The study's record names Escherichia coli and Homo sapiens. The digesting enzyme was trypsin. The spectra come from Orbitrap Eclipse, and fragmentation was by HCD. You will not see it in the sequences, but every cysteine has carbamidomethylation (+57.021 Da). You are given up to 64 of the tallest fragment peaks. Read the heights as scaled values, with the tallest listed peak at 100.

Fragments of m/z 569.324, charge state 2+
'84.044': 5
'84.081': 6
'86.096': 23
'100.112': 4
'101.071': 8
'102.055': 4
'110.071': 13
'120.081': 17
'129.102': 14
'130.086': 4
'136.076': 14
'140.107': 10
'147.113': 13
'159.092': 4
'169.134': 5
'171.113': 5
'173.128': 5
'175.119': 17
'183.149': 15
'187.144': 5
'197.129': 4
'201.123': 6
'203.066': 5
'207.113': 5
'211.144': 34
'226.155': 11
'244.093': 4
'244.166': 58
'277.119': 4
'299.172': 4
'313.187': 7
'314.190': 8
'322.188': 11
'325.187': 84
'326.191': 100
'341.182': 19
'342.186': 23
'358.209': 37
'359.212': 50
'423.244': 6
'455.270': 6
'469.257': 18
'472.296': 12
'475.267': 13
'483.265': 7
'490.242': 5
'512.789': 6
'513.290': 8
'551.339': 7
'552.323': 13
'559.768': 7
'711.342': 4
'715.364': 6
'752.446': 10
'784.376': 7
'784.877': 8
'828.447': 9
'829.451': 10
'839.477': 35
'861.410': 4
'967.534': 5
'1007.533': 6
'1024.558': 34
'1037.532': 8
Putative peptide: IGQSK[Propionyl]VFFR [0.90]
Molecular formula: C54H84N14O13
Calculated monoisotopic mass: 1136.6342 Da
Matched intensity: 23%
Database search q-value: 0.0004
Organism: Homo sapiens
Fragment assignments:
mz,ion
84.044,immonium Q-NH3
86.096,immonium L/I
101.071,immonium Q
120.081,immonium F
171.113,b2
175.119,y1
299.172,b3
322.188,y2
469.257,y3
475.267,y7-H2O++
752.446,y5
839.477,y6
967.534,y7
1007.533,y8-NH3
1024.558,y8